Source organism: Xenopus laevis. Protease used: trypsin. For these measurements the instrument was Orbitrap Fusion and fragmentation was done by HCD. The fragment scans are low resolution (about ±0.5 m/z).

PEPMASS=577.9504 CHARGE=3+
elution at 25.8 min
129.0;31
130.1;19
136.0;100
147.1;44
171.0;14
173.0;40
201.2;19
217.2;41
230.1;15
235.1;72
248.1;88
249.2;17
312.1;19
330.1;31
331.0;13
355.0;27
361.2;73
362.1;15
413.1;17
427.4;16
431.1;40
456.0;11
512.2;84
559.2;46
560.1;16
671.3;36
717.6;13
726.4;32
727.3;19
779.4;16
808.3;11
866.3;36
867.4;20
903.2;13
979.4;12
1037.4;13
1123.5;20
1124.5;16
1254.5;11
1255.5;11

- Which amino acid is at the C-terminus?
  Lysine, i.e. K.

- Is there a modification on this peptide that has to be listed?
  No, none to report.

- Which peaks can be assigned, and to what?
  147.1 y1 | 779.4 y6 | 979.4 y8 | 1123.5 y10 | 1254.5 y11 | 671.3 y12²⁺ | 129.0 y1-H2O | 235.1 a2 | 808.3 y14-NH3²⁺ or y14-H2O²⁺ | 866.3 y7 or b8 | 136.0 imm(Y) | 1124.5 y10 M+1

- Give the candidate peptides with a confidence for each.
  VYQSMSGISNENKFK
ID confidence: almost certain, 99%
Runners-up: nothing close

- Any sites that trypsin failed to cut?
  No cut occurred after K13, so the count is 1.

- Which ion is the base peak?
  m/z: 136.0 | Ion: imm(Y) | Description: the immonium ion of tyrosine

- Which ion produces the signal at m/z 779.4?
  The peak at m/z 779.4 is assigned to y6, which represents the last 6 residues (NENKFK), charge 1+.